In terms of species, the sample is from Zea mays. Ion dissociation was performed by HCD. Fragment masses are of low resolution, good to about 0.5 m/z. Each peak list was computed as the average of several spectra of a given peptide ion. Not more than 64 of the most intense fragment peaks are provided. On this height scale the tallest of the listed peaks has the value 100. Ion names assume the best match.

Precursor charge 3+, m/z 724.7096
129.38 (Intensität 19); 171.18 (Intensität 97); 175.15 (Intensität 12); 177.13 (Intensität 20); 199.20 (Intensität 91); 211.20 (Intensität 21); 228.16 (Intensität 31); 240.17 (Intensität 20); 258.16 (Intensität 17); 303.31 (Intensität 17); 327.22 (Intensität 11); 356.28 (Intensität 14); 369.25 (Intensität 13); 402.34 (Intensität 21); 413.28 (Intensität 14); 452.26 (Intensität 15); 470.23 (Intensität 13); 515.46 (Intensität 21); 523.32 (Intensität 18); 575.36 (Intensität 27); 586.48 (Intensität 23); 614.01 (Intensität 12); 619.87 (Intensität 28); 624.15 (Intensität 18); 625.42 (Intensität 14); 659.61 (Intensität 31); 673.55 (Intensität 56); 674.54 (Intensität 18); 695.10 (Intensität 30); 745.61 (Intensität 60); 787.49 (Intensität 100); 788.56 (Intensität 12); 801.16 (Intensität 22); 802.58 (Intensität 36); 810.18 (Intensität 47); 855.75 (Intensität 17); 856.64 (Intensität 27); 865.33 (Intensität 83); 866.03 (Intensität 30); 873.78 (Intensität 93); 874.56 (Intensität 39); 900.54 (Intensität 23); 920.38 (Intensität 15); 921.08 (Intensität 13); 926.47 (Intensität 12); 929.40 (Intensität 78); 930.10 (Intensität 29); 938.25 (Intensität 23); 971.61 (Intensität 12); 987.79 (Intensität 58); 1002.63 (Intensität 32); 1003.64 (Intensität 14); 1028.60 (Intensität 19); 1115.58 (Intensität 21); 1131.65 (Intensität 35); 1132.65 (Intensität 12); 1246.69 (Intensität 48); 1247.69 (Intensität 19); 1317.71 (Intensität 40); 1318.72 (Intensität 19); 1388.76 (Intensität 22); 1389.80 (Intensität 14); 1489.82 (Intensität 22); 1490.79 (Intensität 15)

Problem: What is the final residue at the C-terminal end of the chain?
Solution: Lysine [K].

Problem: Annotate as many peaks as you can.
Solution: 171.18 a2+, 199.20 b2+, 258.16 y4++, 303.31 y2+, 402.34 y3+, 515.46 y4+, 586.48 y5+, 624.15 y11++, 659.61 y12++, 673.55 y6+, 674.54 y6+ M+1, 695.10 y13++, 745.61 y14++, 801.16 y15-H2O++, 802.58 y7+, 810.18 y15++, 856.64 y8-NH3+, 873.78 y16++ or y8+, 926.47 b9+ or b18-H2O++, 938.25 y17++, 987.79 y18++, 1002.63 y9+, 1003.64 y9+ M+1, 1131.65 y10+, 1132.65 y10+ M+1, 1246.69 y11+, 1247.69 y11+ M+1, 1317.71 y12+, 1318.72 y12+ M+1, 1388.76 y13+, 1389.80 y13+ M+1, 1489.82 y14+, 1490.79 y14+ M+1

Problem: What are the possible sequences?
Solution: VVVQQETAADEEAESALVRK
Conf.: 99%